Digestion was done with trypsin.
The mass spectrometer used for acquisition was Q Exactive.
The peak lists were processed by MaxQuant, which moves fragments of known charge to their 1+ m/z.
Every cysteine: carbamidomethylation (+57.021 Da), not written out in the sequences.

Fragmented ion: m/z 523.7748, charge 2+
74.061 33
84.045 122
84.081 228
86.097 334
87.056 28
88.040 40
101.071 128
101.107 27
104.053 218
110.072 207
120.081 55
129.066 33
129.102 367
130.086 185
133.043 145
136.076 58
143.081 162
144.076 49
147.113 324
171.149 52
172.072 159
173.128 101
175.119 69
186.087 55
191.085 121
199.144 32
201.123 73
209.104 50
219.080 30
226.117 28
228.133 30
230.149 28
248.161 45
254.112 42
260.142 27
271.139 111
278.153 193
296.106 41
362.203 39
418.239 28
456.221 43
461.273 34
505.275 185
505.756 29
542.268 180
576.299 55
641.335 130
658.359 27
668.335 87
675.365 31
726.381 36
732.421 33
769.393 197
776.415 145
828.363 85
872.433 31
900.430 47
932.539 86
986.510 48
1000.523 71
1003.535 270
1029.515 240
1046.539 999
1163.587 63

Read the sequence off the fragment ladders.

The precursor ion (m/z 523.7748, charge 2+) has a neutral mass of 1045.535 Da.

y series read C-terminus first; origin at water plus a proton (19.018):
y1 147.113: +128.095 = K
y2 248.161: +101.048 = T
y3 362.203: +114.042 = N
y4 461.273: +99.070 = V
y5 576.299: +115.026 = D
y6 675.365: +99.066 = V
y7 776.415: +101.050 = T
Whole peptide (MH+) minus the last y ion: 270.13 = maybe N + R; order not shown

Reading from the N-terminal end, the b series starts at a proton (1.007):
b2 172.072: +171.065 = maybe G + N; order not shown
b3 271.139: +99.067 = V

Together the steps give [171.065]VTVDVNTK, with each open stretch written as its mass.

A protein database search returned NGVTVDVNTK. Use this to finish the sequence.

171.065 = NG (calculated 171.064)
Total: 1045.540 Da calculated, 1045.535 Da from the precursor.

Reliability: 90%
What each peak is:
y1	147.113
y2	248.161
y3	362.203
y4	461.273
y5	576.299
y6	675.365
y7	776.415
b2	172.072
b3	271.139
y1-H2O	129.102
y1-NH3	130.086
y2-H2O	230.149
b3-NH3	254.112
a1	87.056
a2	144.076
Imm-T	74.061
Imm-K-NH3	84.081
Imm-D	88.040
Imm-K	101.107